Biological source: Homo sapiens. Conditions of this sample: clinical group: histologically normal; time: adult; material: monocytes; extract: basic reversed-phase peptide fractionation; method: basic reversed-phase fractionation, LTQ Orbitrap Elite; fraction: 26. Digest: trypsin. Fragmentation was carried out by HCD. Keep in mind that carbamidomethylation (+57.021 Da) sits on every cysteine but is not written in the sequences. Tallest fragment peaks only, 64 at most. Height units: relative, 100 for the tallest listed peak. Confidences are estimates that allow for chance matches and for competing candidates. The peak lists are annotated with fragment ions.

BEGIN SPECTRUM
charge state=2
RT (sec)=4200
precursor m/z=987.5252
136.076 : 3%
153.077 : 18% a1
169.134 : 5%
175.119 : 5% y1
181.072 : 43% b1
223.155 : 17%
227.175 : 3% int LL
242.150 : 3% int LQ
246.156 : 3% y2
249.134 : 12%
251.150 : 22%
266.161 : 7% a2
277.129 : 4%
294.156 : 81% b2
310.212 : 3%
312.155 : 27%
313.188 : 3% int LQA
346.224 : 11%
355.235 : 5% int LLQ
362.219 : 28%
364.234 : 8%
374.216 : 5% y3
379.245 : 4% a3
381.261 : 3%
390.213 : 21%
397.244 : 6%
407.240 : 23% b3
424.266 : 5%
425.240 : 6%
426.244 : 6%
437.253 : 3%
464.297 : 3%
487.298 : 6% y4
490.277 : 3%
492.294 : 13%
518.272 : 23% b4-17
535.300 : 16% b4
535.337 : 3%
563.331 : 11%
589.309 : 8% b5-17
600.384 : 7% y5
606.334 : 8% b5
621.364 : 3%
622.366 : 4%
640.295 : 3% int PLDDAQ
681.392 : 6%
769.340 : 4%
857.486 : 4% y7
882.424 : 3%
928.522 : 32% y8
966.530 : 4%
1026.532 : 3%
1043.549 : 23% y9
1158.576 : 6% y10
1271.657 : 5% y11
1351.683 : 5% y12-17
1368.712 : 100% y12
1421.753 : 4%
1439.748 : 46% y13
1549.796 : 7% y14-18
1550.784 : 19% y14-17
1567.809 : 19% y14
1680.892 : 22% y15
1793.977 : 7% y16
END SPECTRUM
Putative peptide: [+43.0058]-HLLQAPLDDAQEILQAR
P(correct): 99%
Theoretical neutral mass: 1973.0330 Da
Precursor error: +1.4 ppm
Protein: Protein transport protein Sec23B (SEC23B, Q15437)
Protein positions: 685-701
Taxon: Homo sapiens